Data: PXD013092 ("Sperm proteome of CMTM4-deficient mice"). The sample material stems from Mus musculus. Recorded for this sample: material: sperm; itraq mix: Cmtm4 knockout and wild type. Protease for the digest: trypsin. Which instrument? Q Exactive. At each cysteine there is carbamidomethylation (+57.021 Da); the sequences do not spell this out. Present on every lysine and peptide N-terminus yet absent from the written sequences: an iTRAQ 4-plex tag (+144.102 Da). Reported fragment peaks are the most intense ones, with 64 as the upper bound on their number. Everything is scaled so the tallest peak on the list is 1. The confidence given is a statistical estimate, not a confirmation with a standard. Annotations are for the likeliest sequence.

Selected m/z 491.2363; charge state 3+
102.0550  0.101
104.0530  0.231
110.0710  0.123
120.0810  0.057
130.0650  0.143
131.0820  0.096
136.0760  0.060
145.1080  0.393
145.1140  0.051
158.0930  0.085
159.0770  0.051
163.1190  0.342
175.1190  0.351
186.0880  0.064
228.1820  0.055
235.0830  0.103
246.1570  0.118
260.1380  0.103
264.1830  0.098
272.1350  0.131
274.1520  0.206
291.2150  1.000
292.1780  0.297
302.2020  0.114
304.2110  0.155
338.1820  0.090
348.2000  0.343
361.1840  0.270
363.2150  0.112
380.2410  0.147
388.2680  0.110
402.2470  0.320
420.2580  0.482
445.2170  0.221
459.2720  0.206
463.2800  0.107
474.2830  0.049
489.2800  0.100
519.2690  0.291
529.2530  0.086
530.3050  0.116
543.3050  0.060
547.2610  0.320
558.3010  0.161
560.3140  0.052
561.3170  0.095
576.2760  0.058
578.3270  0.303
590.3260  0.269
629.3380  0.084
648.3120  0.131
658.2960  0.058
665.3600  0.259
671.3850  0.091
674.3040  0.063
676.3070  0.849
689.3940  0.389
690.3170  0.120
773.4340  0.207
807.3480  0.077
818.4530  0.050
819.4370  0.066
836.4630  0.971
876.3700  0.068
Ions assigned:
291.2150	y1 +K
420.2580	y2 +E
578.3270	y4 +SA
665.3600	y5 +S
274.1520	b1 +E
361.1840	b2 +S
547.2610	b3 +W
676.3070	b4 +E
807.3480	b5 +M
402.2470	y2-H2O
560.3140	y4-H2O
529.2530	b3-H2O
658.2960	b4-H2O
876.3700	b6-H2O
246.1570	a1
519.2690	a3
648.3120	a4
131.0820	internal SA-CO
159.0770	internal SA
102.0550	imm. E
104.0530	imm. M
145.1080	tag ion
Likeliest peptide: ESWEMSSAEK [very high]
Modifications: only the fixed ones; Formula: C57[13C]6H98N14[15N]2O22S; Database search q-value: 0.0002; Protein's organism: Mus musculus; Measured neutral mass: 1470.687 Da; Residues whose order the peaks leave open: S7-A8